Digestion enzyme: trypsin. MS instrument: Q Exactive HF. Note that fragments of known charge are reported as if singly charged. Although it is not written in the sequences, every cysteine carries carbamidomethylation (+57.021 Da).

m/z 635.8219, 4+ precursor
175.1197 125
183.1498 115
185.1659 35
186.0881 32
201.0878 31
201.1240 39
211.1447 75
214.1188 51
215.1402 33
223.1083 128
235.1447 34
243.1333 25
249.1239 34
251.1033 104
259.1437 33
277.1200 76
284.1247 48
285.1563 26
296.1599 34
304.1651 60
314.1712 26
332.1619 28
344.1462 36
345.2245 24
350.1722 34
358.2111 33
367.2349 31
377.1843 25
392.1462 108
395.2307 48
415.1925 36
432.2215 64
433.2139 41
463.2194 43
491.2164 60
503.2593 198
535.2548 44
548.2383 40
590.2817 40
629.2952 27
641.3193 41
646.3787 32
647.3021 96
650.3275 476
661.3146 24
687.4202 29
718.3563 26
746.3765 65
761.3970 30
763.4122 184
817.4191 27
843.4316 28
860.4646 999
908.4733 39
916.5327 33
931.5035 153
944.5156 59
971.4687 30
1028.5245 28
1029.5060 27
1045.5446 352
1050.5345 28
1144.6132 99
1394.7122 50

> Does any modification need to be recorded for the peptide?
None.

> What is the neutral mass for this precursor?
The calculation (m/z − 1.00728) × 4 returns 2539.258 Da.

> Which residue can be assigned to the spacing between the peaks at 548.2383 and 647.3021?
The difference is 99.0638, which corresponds to valine (V), residue mass 99.0684.

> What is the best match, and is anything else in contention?
GVFEDVVAETVSYVNAPLFAQER (confidence 99%)

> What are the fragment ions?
{"175.1197": "y1", "432.2215": "y3", "503.2593": "y4", "650.3275": "y5", "763.4122": "y6", "860.4646": "y7", "931.5035": "y8", "1045.5446": "y9", "1144.6132": "y10", "1394.7122": "y12", "304.1651": "b3", "433.2139": "b4", "548.2383": "b5", "647.3021": "b6", "746.3765": "b7", "817.4191": "b8", "843.4316": "y7-NH3", "1028.5245": "y9-NH3", "629.2952": "b6-H2O", "183.1498": "PL-CO internal", "186.0881": "NA internal", "201.0878": "AE internal", "201.1240": "TV internal", "211.1447": "PL internal", "214.1188": "VN internal", "223.1083": "SY-CO internal", "249.1239": "FE-CO internal", "251.1033": "SY internal", "277.1200": "FE internal", "285.1563": "VNA internal", "314.1712": "DVV internal", "332.1619": "VSY-H2O internal", "344.1462": "EDV internal", "350.1722": "VSY internal", "358.2111": "PLF internal", "377.1843": "YVN internal", "392.1462": "FED internal", "491.2164": "VFED internal"}

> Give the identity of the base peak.
m/z 860.4646 is y7: the last 7 residues (PLFAQER), charge 1+.

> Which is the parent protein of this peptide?
D-3-phosphoglycerate dehydrogenase (serA1, A0ABY3YXS1), residues 372 to 394.